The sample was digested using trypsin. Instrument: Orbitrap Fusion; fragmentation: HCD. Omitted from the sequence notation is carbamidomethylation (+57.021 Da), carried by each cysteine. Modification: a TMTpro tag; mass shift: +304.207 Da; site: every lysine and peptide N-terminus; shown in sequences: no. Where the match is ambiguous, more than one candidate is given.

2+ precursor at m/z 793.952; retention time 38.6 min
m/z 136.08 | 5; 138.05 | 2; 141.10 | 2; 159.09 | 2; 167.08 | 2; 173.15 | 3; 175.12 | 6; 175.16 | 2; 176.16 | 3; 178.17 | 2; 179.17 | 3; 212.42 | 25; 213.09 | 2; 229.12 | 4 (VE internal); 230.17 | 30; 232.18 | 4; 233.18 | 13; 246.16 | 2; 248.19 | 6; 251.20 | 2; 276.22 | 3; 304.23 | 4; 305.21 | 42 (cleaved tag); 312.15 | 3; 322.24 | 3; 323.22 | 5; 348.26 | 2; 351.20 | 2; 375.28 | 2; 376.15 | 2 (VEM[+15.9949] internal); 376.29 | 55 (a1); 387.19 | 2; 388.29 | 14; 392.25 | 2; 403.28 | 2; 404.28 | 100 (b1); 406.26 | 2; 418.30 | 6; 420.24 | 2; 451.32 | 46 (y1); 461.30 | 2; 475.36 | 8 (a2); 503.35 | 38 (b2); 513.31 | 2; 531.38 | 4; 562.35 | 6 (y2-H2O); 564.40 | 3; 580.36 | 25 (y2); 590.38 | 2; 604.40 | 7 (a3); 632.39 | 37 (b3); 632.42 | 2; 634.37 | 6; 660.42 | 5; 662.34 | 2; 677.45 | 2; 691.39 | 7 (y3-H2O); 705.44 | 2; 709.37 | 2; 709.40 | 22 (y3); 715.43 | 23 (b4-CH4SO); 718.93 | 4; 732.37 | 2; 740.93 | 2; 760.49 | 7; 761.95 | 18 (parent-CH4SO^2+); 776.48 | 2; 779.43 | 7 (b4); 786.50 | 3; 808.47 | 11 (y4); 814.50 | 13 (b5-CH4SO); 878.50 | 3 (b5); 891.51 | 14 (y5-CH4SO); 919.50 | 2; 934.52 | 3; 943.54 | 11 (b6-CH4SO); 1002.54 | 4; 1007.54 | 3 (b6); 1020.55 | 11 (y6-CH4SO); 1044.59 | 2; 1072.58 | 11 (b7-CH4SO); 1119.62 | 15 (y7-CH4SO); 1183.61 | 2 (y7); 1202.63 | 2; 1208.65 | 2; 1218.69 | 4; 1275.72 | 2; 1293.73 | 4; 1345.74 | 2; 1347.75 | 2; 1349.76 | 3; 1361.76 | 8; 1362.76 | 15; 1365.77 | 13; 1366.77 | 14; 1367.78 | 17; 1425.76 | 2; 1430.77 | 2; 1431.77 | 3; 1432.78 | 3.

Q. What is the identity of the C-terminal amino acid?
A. Residue: lysine (K).

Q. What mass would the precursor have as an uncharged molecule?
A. The calculation (m/z − 1.00728) × 2 returns 1585.889 Da.

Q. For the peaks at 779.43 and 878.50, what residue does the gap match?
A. For a gap of 99.07, the match is valine (V), with residue mass 99.07.

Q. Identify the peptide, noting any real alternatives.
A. {"VVEM[+15.9949]VEEK": 0.99}

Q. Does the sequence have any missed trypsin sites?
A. Missed sites: 0.

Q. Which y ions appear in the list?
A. y1, y2, y3, y4 and y7.

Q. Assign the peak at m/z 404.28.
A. m/z 404.28 = b1; the first residue (V), charge 1+.

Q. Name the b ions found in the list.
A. b1, b2, b3, b4, b5 and b6.